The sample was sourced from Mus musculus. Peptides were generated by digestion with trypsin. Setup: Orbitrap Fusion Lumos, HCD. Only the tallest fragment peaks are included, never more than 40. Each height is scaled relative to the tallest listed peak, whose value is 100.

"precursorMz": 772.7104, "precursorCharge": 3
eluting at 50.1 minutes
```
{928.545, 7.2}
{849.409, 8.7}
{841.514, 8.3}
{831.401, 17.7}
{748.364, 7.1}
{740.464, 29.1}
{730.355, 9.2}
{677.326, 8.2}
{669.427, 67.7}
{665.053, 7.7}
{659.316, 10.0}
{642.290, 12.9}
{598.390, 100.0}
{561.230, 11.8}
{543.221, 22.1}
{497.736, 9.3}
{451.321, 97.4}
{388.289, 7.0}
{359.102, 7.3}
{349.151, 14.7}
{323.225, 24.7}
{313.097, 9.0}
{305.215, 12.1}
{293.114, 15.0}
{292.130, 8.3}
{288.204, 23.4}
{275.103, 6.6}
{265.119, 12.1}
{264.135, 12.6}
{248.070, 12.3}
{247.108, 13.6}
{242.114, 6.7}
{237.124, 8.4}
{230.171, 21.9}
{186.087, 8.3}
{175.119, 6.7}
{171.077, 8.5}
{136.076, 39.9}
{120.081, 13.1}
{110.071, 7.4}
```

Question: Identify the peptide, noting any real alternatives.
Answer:
1) QYGQTVATYESC[+57.0215]STAAFK[+304.2071] (almost certain)

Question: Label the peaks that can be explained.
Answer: y2 at 598.390 | y1 at 451.321 | y3 at 669.427 | imm Y at 136.076 | y4 at 740.464 | b8-H2O at 831.401 | int. YE at 293.114 | b3 at 349.151 | int. TY-H2O at 247.108 | imm F at 120.081 | a2 at 264.135 | int. SC[+57.0215] at 248.070 | whole tag at 305.215 | int. TY at 265.119 | b5-NH3 at 561.230 | b6-H2O at 659.316 | b7-H2O at 730.355 | b8 at 849.409 | int. TY-CO at 237.124 | y5 at 841.514 | int. GQ at 186.087 | b2 at 292.130 | b6 at 677.326 | y6 at 928.545 | b7 at 748.364 | b2-NH3 at 275.103